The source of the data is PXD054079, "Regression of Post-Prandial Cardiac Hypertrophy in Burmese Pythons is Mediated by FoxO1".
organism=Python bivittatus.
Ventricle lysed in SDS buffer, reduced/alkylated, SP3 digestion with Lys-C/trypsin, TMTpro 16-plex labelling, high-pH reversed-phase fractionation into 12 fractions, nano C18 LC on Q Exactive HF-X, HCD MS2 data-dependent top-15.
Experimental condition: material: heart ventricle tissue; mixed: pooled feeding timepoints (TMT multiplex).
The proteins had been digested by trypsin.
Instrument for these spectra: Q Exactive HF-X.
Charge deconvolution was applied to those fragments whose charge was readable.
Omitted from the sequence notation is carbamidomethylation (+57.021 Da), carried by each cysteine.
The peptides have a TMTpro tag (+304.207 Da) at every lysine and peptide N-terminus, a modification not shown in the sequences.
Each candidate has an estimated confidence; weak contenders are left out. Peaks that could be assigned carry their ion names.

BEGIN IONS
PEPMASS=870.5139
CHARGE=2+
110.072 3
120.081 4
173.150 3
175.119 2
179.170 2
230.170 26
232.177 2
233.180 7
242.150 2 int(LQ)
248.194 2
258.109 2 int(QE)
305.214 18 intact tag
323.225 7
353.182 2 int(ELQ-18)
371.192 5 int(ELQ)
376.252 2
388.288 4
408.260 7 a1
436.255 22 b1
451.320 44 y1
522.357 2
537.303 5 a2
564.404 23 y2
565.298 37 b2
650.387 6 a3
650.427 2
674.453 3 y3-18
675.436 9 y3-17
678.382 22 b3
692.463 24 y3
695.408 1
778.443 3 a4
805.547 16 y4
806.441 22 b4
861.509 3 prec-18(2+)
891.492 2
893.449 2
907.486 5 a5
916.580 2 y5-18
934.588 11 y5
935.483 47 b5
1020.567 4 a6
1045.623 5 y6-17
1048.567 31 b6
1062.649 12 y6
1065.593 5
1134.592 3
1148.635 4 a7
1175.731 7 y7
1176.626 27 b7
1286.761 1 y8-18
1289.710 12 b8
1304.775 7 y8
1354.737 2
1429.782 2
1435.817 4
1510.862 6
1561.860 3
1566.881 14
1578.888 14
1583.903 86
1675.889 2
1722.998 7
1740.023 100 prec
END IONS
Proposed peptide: MELQEIQLK 50%; or MEIQEIQLK 45%